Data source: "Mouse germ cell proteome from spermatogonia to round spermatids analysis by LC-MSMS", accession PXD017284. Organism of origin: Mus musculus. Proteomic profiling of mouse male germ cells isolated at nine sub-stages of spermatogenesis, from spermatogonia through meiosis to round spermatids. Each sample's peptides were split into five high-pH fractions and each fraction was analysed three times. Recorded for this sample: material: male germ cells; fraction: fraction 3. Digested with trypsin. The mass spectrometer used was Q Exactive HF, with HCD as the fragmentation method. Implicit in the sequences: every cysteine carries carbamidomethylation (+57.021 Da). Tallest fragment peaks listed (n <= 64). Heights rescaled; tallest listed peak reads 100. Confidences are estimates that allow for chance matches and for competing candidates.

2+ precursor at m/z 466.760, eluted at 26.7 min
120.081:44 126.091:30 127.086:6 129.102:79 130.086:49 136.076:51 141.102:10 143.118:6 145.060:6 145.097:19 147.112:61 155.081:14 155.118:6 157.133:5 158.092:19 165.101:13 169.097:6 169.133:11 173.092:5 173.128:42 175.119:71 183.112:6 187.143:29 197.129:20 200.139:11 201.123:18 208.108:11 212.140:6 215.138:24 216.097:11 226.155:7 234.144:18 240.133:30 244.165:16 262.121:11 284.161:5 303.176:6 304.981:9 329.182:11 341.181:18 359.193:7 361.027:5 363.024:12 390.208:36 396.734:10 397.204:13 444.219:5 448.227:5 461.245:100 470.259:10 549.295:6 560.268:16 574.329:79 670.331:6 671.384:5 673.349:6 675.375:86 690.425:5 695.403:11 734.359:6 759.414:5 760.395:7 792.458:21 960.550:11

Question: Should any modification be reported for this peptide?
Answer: No reportable modification.

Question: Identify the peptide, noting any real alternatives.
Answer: GSLTLASQR
Posterior probability: 0.99

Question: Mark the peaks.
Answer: y1+ 175.12, y2+ 303.18, y3+ 390.21, y4+ 461.25, y5+ 574.33, y6+ 675.38, b2+ 145.06, b4+ 359.19, y1-NH3+ 158.09, y4-NH3+ 444.22, b3-H2O+ 240.13, b4-H2O+ 341.18